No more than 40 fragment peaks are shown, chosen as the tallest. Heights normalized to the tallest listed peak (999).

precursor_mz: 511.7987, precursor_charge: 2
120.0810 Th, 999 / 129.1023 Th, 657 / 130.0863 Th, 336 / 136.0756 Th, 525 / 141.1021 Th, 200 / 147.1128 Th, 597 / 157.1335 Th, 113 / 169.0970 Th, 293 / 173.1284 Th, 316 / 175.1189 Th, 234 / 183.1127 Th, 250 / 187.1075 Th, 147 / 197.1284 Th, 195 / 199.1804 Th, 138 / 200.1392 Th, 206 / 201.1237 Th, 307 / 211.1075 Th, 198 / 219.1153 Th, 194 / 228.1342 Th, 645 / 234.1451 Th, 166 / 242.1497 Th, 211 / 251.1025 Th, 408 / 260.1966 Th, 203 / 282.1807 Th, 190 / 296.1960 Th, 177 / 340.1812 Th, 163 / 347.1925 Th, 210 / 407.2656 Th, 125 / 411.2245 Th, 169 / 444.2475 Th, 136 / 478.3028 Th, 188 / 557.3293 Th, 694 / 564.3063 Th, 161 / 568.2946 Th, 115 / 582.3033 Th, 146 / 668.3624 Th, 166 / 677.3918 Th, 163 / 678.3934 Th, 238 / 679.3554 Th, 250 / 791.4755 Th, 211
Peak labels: 147.1128 -> y1 +K, 347.1925 -> y3 +AE, 557.3293 -> y5 +PI, 129.1023 -> y1-H2O, 130.0863 -> y1-NH3, 668.3624 -> y6-NH3, 197.1284 -> a2
Suggested sequence: [Gln->pyro-Glu]-QLIQPIAEK (fairly high)
Modifications: cyclisation to pyroglutamate on the N-terminus
Theoretical neutral mass: 1021.5808 Da
Error: +2.0 ppm
Explained intensity: 26%
Backbone bonds with an ion: 3 of 8
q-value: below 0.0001
Protein's organism: Homo sapiens
Observed mass: 1021.583 Da
Order not shown by the fragments: Q1-Q4, P5-I6, A7-E8

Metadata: The sample was obtained from Homo sapiens. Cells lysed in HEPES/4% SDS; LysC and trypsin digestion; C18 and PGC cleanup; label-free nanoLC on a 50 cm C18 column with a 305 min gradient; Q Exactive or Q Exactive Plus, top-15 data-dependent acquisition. The sample: strain: SUM159; material: cancer cells; resistance: MZ1-resistant; extract: total proteome. The peptides come from proteins digested with trypsin. Method used for fragmentation: HCD.